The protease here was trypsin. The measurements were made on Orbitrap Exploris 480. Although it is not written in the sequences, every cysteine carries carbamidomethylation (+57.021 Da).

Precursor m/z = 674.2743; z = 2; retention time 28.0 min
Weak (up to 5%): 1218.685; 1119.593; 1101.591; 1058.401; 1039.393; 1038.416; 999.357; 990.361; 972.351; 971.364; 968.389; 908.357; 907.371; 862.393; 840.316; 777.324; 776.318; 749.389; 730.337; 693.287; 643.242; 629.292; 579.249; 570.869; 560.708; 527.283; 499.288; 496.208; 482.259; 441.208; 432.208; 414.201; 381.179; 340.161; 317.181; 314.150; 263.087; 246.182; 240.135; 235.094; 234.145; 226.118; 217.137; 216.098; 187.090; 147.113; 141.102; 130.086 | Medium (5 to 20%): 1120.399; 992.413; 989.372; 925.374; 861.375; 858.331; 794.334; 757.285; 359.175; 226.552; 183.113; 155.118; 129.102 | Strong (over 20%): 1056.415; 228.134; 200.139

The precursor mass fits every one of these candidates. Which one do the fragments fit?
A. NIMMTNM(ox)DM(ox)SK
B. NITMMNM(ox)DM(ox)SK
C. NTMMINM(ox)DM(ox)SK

Candidate A.

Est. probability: 99%
Annotation:
mz,ion
147.11,y(1)
234.15,y(2)
381.18,y(3)
496.21,y(4)
643.24,y(5)
757.29,y(6)
858.33,y(7)
989.37,y(8)
560.71,y(9)++
228.13,b(2)
359.18,b(3)
129.10,y(1)-H2O
130.09,y(1)-NH3
317.18,y(3)-CH4SO
432.21,y(4)-CH4SO
693.29,y(6)-CH4SO
794.33,y(7)-CH4SO
840.32,y(7)-H2O
925.37,y(8)-CH4SO
971.36,y(8)-H2O
972.35,y(8)-NH3
1056.42,y(9)-CH4SO
200.14,a(2)
216.10,int(TN)
235.09,int(MM-CO)
263.09,int(MM)